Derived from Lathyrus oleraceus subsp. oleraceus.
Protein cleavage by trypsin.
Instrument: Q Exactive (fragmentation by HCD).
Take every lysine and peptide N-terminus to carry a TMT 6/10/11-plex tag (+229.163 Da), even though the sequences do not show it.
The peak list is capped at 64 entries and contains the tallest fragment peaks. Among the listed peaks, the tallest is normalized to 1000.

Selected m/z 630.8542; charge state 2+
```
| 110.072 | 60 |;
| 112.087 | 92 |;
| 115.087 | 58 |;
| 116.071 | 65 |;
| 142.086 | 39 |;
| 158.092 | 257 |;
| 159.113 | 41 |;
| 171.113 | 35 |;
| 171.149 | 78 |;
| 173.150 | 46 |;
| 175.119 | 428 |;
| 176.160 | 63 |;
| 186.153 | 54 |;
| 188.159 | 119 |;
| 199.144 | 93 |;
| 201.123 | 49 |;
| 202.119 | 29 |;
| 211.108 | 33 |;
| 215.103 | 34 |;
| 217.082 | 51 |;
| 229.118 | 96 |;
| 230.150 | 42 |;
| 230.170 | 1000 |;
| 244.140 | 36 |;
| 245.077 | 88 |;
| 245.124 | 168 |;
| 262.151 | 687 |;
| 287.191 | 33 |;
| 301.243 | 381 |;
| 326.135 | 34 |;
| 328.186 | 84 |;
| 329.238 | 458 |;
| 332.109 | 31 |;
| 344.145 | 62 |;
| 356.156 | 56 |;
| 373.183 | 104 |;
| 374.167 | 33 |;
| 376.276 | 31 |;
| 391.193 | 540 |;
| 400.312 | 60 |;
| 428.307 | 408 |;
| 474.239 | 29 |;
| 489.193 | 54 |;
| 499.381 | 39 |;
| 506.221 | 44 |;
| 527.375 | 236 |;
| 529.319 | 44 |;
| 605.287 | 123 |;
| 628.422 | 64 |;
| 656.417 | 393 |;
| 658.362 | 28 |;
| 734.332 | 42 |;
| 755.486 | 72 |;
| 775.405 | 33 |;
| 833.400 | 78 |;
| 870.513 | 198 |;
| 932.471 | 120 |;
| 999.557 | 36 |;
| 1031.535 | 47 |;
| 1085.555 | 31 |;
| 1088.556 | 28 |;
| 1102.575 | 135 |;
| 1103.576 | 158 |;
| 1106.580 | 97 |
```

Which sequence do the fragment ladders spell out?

Charge 2+ and m/z 630.8542 put the neutral mass of the precursor at 1259.694 Da.

The y series goes from the C-terminus, and its starting value is water plus a proton (19.018):
y1 175.119: +156.101 = R
y2 262.151: +87.032 = S
y3 391.193: +129.042 = E
y4 506.221: +115.028 = D
y5 605.287: +99.066 = V
y6 734.332: +129.045 = E
y7 833.400: +99.068 = V
y8 932.471: +99.071 = V
Remainder from the last y ion to MH+: 328.23 = V with the terminal +229.16

Beginning at a proton (1.007), read the b ions from the N-terminus:
b1 329.238: +328.231 = V with the terminal +229.16
b2 428.307: +99.069 = V
b3 527.375: +99.068 = V
b4 656.417: +129.042 = E
b5 755.486: +99.069 = V
b6 870.513: +115.027 = D
b7 999.557: +129.044 = E
Gap from the last b ion to MH+ - H2O: 243.13 = a gap, perhaps R + S

Peptide: VVVEVDESR | calculated mass: 1259.692 Da.

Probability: 0.99
Peak identities: 112.087 is imm. R-NH3; 158.092 is y1-NH3; 171.149 is internal VV-CO; 175.119 is y1; 199.144 is internal VV; 201.123 is internal VE-CO; 211.108 is internal VE-H2O; 215.103 is internal VD; 217.082 is internal ES; 229.118 is internal VE; 230.170 is whole tag; 244.140 is y2-H2O; 245.077 is internal DE; 245.124 is y2-NH3; 262.151 is y2; 301.243 is a1; 326.135 is internal EVD-H2O; 328.186 is internal VVE; 329.238 is b1; 332.109 is internal DES; 344.145 is internal EVD; 373.183 is y3-H2O; 374.167 is y3-NH3; 391.193 is y3; 400.312 is a2; 428.307 is b2; 489.193 is y4-NH3; 499.381 is a3; 506.221 is y4; 527.375 is b3; 605.287 is y5; 628.422 is a4; 656.417 is b4; 734.332 is y6; 755.486 is b5; 833.400 is y7; 870.513 is b6; 932.471 is y8; 999.557 is b7